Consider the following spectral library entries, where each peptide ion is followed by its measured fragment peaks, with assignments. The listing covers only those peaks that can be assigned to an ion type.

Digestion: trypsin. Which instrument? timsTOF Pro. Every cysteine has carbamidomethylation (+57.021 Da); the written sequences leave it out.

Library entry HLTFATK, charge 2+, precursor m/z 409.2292
223.153 11 a2
248.158 11 y2
251.147 100 b2
301.188 5 y3-H2O
319.197 22 y3
344.195 19 int. LTF-H2O
352.196 53 b3
362.205 7 int. LTF
400.225 5 prec-H2O(2+)
433.244 5 int. LTFA
448.252 7 y4-H2O
466.266 8 y4
471.269 26 a4
481.253 43 b4-H2O
499.266 33 b4
567.314 33 y5
680.392 16 y6
Match probability: 98%

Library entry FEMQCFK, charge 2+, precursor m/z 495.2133
249.121 22 a2
277.119 13 b2
294.180 20 y2
371.135 11 int. EMQ-H2O
389.146 16 int. EMQ
420.132 17 int. MQC
437.185 6 y3-NH3
454.211 98 y3
582.269 46 y4
713.307 100 y5
824.346 27 y6-H2O
842.347 72 y6
Match probability: 99%

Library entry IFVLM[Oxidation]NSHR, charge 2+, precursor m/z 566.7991
233.162 16 a2
261.157 8 b2
295.147 5 y2-NH3
382.180 9 y3-NH3
387.188 5 y6(2+)
399.207 16 y3
495.238 4 y4-H2O
496.221 12 y4-NH3
510.252 5 y8(2+)
513.249 15 y4
596.289 51 y5-CH4SO
643.261 5 y5-NH3
660.283 71 y5
709.372 100 y6-CH4SO
756.340 14 y6-NH3
773.367 45 y6
808.438 90 y7-CH4SO
855.413 7 y7-NH3
872.434 32 y7
955.509 13 y8-CH4SO
1019.499 18 y8
Match probability: 99%